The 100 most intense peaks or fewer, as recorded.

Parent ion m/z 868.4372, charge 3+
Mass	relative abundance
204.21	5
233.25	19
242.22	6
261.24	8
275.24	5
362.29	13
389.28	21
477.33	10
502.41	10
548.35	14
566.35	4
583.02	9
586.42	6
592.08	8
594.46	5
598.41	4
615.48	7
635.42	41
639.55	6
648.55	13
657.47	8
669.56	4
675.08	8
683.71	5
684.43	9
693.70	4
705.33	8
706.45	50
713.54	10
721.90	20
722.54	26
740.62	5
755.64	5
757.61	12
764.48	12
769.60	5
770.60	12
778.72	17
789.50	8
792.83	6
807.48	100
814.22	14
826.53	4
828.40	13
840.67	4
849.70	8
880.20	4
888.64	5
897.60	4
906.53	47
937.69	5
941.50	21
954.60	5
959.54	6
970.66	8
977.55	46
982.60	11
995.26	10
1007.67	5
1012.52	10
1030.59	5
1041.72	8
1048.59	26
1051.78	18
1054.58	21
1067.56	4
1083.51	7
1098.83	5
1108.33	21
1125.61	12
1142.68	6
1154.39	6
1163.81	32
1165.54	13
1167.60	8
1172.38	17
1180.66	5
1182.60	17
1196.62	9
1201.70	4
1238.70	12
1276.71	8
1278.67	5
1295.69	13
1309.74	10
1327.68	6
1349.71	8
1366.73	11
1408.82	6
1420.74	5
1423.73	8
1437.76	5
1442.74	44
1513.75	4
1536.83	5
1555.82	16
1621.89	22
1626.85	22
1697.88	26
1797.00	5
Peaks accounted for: [(204.21, "y2"), (275.24, "y3"), (362.29, "y4"), (477.33, "y5"), (548.35, "y6"), (635.42, "y7"), (706.45, "y8"), (807.48, "y9"), (906.53, "y10"), (977.55, "y11"), (1048.59, "y12"), (1276.71, "y14"), (1423.73, "y15"), (1621.89, "y17"), (880.20, "y18++"), (937.69, "y19++"), (995.26, "y20++"), (1051.78, "y21++"), (1108.33, "y22++"), (1172.38, "y23++"), (261.24, "b2"), (389.28, "b3"), (502.41, "b4"), (615.48, "b5"), (982.60, "b8"), (1180.66, "b10"), (1327.68, "b11"), (1442.74, "b12"), (721.90, "b12++"), (1555.82, "b13"), (778.72, "b13++"), (1626.85, "b14"), (814.22, "b14++"), (1697.88, "b15"), (849.70, "b15++"), (1797.00, "b16"), (1165.54, "b22++"), (789.50, "y9-H2O"), (959.54, "y11-H2O"), (1030.59, "y12-H2O"), (598.41, "b5-NH3"), (828.40, "b7-NH3"), (1309.74, "b11-H2O"), (769.60, "b13-H2O++"), (840.67, "b15-H2O++"), (233.25, "a2"), (954.60, "a8")]
Peptide: FIQLLDDHPTFDLAAVTASADSAGK, 99%
Theoretical neutral mass: 2602.2915 Da
Precursor mass error: -0.7 ppm
Backbone bonds with an ion: 21 of 24
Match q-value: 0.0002
Precursor neutral mass: 2602.290 Da
Residues the ladder does not order: F1-I2, P9-T10, G24-K25

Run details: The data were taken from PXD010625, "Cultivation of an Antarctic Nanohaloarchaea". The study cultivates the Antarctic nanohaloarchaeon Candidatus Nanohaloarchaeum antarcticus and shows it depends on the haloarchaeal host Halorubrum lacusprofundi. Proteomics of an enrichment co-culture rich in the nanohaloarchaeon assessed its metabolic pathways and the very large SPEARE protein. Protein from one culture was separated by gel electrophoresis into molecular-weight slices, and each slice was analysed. Experimental condition: run type: fraction series; organism: Candidatus Nanohaloarchaeum antarcticus with Halorubrum lacusprofundi (enrichment co-culture); material: cells (whole cell protein extract); extract: SDS-PAGE gel slice, in-gel trypsin digest; fraction: gel slice 52-95 kDa. Cleavage enzyme: trypsin. Source instrument: Orbitrap Fusion Lumos. Low-resolution MS/MS; allow 0.5 m/z on fragment masses.